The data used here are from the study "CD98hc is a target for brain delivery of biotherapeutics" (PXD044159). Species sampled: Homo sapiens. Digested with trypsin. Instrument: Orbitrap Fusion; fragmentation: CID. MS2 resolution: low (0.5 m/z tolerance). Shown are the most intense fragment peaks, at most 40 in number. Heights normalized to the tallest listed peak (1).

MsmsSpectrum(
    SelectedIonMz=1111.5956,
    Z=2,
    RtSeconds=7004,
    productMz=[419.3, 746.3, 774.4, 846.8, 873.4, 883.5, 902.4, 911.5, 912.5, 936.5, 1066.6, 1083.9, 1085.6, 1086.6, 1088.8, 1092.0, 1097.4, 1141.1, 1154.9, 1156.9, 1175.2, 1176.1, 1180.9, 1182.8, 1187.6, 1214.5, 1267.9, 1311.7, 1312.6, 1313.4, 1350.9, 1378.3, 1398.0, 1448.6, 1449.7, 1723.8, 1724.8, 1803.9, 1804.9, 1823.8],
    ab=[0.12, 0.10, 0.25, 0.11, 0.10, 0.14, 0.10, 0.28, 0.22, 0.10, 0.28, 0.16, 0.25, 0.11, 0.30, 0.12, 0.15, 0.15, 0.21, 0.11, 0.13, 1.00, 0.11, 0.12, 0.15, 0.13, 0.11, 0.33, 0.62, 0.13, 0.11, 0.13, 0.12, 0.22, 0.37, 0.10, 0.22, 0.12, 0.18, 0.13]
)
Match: (tmt)-GIVFQHPEIVAHMDLMR (highly likely, 90%)
PTMs: a TMT 6/10/11-plex tag on the N-terminus
Intensity explained: 31%
Protein match: Laminin subunit alpha-2 (LAMA2, P24043)
Position in protein: 1209-1225
Measured neutral mass: 2221.177 Da
Stretches of unproven order: G1-V3, F4-Q5, I9-V10, A11-D14, L15-R17
Peaks accounted for: 1311.7 y11; 911.5 b6; 1085.6 y9; 774.4 b5; 1448.6 y12; 1804.9 y15-H2O; 883.5 a6; 1214.5 y10; 419.3 y3; 1803.9 b14; 1086.6 y9 M+1; 1723.8 y14; 873.4 y7; 902.4 b14^2